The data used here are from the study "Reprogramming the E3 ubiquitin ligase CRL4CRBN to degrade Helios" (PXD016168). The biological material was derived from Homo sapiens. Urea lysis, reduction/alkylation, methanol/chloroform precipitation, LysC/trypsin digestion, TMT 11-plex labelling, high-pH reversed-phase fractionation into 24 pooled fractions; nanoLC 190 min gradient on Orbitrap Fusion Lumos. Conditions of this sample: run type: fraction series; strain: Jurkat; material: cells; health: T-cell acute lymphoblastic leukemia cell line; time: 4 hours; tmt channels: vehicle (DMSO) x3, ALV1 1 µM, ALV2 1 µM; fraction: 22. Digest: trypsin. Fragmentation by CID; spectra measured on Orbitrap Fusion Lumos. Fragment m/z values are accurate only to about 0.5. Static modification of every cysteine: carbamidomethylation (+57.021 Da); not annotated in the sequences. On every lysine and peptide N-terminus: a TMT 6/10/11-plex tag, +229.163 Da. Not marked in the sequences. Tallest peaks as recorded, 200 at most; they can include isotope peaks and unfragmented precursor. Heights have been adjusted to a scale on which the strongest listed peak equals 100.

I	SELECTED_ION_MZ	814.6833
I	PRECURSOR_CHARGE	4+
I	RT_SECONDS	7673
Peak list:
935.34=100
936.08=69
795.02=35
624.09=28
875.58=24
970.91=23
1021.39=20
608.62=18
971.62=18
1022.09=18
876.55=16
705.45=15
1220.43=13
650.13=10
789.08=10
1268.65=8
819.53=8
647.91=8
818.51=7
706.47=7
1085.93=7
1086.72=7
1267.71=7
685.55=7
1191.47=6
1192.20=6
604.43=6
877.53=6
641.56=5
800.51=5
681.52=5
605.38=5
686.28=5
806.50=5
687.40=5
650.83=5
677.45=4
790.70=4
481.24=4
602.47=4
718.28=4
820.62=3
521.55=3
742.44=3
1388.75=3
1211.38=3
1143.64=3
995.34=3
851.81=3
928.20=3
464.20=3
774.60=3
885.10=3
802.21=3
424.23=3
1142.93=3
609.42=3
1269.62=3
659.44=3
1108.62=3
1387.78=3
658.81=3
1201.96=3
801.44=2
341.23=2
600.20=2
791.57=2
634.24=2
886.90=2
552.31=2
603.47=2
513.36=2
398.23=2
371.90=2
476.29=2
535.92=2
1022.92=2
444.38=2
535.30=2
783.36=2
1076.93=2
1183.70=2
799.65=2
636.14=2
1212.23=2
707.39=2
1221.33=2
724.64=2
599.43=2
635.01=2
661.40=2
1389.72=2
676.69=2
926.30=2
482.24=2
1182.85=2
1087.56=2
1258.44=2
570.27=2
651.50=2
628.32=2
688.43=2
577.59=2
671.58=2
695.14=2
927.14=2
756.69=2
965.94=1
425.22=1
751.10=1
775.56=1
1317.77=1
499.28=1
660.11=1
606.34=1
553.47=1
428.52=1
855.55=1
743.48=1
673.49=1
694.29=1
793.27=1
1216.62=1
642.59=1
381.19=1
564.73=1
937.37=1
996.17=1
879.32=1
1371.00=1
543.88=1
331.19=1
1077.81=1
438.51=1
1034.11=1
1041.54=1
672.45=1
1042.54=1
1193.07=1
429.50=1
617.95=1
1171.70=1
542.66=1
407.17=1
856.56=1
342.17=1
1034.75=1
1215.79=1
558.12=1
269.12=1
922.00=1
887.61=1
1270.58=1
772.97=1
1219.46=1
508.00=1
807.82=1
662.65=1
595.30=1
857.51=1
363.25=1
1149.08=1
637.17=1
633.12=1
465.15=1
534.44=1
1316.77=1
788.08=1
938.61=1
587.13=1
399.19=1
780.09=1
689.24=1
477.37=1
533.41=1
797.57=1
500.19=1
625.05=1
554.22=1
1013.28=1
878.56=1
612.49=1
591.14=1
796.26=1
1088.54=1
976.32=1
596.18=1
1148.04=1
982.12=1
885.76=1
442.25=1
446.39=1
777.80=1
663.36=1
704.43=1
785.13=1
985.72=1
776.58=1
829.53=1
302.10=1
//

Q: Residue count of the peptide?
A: Number of residues: 25.

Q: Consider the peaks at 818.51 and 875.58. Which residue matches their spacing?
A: The spacing comes out at 57.07. That corresponds to glycine (G), residue mass 57.02.

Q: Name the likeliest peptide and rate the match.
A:
  TLCTLGPNETAPFKPEGELHELSTR, very high

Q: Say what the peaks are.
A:
- y4, 476.29
- y6, 742.44
- y11, 1267.71
- y14(2+), 935.34
- y14(3+), 624.09
- y15(2+), 970.91
- y16(2+), 1021.39
- b2, 444.38
- b3, 604.43
- b4, 705.45
- b5, 818.51
- b6, 875.58
- b9(2+), 608.62
- b11, 1387.78
- b5-18, 800.51
- b24-18(3+), 1022.09
- y4 13C, 477.37
- b4 13C, 706.47
- y6 13C, 743.48
- b5-18 13C, 801.44
- b6 13C, 876.55